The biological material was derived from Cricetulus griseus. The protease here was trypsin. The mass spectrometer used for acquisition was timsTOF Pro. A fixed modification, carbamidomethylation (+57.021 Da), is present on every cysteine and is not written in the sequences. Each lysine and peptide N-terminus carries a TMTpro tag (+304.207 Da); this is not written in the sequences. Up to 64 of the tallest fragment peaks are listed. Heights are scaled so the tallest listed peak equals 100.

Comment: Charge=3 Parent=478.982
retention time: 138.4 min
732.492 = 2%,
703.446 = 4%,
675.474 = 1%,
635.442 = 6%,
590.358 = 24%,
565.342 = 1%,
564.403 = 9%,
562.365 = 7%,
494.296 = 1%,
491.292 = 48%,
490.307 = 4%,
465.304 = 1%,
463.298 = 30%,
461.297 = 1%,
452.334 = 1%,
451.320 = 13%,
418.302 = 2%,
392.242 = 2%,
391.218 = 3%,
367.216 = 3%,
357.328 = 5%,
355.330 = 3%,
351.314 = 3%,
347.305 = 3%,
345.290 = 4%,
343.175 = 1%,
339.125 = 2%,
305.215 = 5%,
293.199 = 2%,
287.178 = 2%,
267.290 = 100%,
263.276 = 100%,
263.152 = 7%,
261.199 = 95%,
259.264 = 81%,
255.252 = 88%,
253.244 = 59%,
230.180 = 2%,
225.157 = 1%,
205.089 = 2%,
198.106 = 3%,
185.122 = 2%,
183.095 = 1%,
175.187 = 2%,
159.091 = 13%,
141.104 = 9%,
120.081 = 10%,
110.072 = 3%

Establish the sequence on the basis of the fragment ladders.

Neutral precursor mass: 1433.924 Da, from m/z 478.982 at charge 3+.

y ions, from the C-terminus, starting at water plus a proton (19.018):
y1 451.320: +432.302 = K(+304.21)
y2 564.403: +113.083 = L/I
y3 635.442: +71.039 = A
y4 732.492: +97.050 = P
Last y -> MH+ (whole peptide): 702.44 = a gap of unknown composition

b ions in order from the N-terminus, measured from a proton (1.007):
b1 491.292: +490.285 = W with the terminal +304.21
b2 590.358: +99.066 = V
b3 703.446: +113.088 = L/I

This spectrum was matched to WVIPALK, which has a computed mass of 1433.926 Da. The ladders do not distinguish L from I.

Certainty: 99%
Fragment matches:
* 491.292 = b1
* 463.298 = a1
* 590.358 = b2
* 451.320 = y1
* 159.091 = imm(W)
* 564.403 = y2
* 562.365 = a2
* 635.442 = y3
* 305.215 = whole tag
* 703.446 = b3
* 732.492 = y4